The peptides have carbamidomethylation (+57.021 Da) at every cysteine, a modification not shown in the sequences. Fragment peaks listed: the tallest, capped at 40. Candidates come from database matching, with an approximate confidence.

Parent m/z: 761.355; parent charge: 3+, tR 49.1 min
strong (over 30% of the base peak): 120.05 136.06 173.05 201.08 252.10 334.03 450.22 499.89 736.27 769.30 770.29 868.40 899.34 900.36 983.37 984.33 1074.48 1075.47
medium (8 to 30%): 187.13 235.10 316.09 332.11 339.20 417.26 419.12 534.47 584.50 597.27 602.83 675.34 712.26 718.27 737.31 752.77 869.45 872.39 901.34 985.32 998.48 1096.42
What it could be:
1. HPDADSLYVSTIDVGDEEGPR[Label:13C(6)15N(4)] [secure, 99%]
Formula: C90[13C]6H146N22[15N]4O38 | Bonds covered: 11 of 20 | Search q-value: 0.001 | Source protein: tRNA-aminoacylation cofactor ARC1 (ARC1, P46672) | Order taken from the database: H1-P2, D3-L7, S10-T11, G19-R21
Peak identities: y9 983.37, y7 769.30, imm. Y 136.06, b8 899.34, y9 M+1 984.33, b7 736.27, b8 M+1 900.36, b8^2 or y4-H2O 450.22, y8 868.40, y7 M+1 770.29, b9^2 499.89, b9 998.48, y5 597.27, b10-H2O^2 534.47, b7 M+1 737.31, y3 339.20, y6 712.26, y8 M+1 869.45, b7-H2O 718.27, b3-H2O 332.11, y10 1096.42, b2 235.10

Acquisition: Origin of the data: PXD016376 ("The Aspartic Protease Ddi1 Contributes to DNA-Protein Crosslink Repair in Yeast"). The sample was prepared from Saccharomyces cerevisiae. Conditions of this sample: material: chromatin fraction. Protease for the digest: trypsin. Instrument and fragmentation method: Orbitrap Fusion, HCD. Fragment tolerance: 0.5 m/z.